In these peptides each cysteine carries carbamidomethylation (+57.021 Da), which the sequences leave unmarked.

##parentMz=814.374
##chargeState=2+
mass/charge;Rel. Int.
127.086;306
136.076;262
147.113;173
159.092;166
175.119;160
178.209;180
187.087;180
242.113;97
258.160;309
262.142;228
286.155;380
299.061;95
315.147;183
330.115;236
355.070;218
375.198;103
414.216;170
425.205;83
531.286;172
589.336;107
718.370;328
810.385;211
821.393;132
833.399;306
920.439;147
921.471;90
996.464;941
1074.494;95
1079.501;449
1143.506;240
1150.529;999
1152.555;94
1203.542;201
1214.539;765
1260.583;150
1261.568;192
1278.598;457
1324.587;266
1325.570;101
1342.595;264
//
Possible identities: {"VWQAM[Oxidation]YDETLAER": "confident, 99%"}
PTMs: oxidation on M5
Theoretical neutral mass: 1626.7348 Da
Explained intensity: 60%
Cleavages seen: 10 of 12
Source protein: Prostatic acid phosphatase-like isoform X1 (LOC113492846, A0A7E5VDI6)
Location: 200-212
Taxon: Trichoplusia ni
Measured neutral mass: 1626.733 Da
Stretches of unproven order: V1-W2, T9-L10
Fragment ions: 996.464 (y8), 1214.539 (y10), 1278.598 (y11-CH4SO), 1079.501 (y9-CH4SO), 286.155 (b2), 718.370 (y6), 258.160 (a2), 833.399 (y7), 1324.587 (b11), 1342.595 (y11), 136.076 (Y immonium), 1143.506 (y9), 315.147 (int WQ), 414.216 (b3), 159.092 (W immonium), 175.119 (y1), 1260.583 (b11-CH4SO), 589.336 (y5), 375.198 (y3), 1325.570 (y11-NH3)

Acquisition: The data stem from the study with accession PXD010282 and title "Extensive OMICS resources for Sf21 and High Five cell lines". Organisms in this study: Spodoptera frugiperda and Trichoplusia ni. The proteins were cleaved with trypsin. Fragment m/z values are singly charged equivalents where a charge could be assigned, and as recorded otherwise.